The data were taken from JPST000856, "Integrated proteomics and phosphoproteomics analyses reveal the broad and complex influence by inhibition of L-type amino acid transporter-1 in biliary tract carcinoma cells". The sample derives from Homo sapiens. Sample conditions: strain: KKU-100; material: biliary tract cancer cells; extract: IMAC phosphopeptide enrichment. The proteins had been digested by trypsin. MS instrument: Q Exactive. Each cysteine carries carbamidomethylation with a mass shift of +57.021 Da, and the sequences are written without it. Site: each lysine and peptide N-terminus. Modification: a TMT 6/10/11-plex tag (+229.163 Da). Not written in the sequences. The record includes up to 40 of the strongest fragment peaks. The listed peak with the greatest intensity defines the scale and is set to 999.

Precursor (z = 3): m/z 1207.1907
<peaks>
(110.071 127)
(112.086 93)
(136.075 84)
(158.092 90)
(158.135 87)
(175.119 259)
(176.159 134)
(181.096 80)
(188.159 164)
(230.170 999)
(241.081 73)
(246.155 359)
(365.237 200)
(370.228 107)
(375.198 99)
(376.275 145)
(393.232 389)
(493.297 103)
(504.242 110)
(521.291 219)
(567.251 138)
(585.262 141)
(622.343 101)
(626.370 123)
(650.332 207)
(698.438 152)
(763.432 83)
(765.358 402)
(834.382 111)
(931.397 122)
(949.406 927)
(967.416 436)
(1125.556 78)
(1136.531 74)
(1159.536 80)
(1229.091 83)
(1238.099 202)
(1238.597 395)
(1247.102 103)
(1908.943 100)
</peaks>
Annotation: y1 (175.119), y2 (246.155), y3 (375.198), y4 (504.242), y13 (1908.943), b1 (393.232), b2 (521.291), b3 (650.332), b4 (765.358), y1-NH3 (158.092), y18-H3PO4²⁺ (1238.099), b5-H3PO4 (834.382), b6-H3PO4 (949.406), a1 (365.237), a2 (493.297), a3 (622.343), Imm-R-NH3 (112.086), Imm-Y (136.075), tag ion (230.170), y18-H3PO4²⁺+i (1238.597)
Putative IDs:
* YQEDS[Phospho]DPERS[Phospho]DYEEQQLQKEEEAR (confidence 75%)
* YQEDSDPERS[Phospho]DY[Phospho]EEQQLQKEEEAR (confidence 15%)
The fragments leave the site open.
Species: Homo sapiens
Observed mass: 3618.550 Da